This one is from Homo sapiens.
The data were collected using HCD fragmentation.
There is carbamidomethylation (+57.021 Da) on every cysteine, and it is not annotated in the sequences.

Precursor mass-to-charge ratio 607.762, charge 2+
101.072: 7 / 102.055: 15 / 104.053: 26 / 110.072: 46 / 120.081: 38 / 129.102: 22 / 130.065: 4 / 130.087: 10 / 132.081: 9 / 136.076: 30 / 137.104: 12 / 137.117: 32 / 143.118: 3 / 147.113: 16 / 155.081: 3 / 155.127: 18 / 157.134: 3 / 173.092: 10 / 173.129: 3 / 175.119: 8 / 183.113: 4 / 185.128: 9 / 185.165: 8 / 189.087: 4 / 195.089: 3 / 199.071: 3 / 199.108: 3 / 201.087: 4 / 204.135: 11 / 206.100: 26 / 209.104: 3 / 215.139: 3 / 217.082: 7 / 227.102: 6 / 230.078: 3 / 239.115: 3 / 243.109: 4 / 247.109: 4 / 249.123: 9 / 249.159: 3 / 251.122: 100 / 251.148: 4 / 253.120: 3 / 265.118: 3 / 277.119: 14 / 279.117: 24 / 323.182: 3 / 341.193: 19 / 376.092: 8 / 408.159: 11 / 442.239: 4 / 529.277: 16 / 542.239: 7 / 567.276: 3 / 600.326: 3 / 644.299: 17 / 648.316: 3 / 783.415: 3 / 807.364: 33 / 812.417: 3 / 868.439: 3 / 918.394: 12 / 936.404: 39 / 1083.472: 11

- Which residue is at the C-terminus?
  That is lysine (K).

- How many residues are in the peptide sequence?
  The peptide has 10 residues.

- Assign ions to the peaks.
  147.113 (y1), 204.135 (y2), 341.193 (y3), 442.239 (y4), 529.277 (y5), 644.299 (y6), 807.364 (y7), 936.404 (y8), 1083.472 (y9), 542.239 (y9^2+), 279.117 (b2), 408.159 (b3), 129.102 (y1-H2O), 130.087 (y1-NH3), 323.182 (y3-H2O), 918.394 (y8-H2O), 251.122 (a2), 189.087 (internal-ST), 195.089 (internal-HG), 239.115 (internal-TH), 249.123 (internal-FQ(deam)-CO), 277.119 (internal-FQ(deam)), 104.053 (imm. M), 110.072 (imm. H), 120.081 (imm. F), 136.076 (imm. Y)

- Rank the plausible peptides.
  #1 MFQ(deam)YDSTHGK - 0.99

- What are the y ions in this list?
  y1, y2, y3, y4, y5, y6, y7, y8 and y9.

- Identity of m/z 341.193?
  The peak at m/z 341.193 is y3: the last 3 residues (HGK), charge 1+.

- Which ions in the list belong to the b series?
  b2 and b3.

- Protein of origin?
  Glyceraldehyde-3-phosphate dehydrogenase (GAPDH, P04406), residues 46 to 55.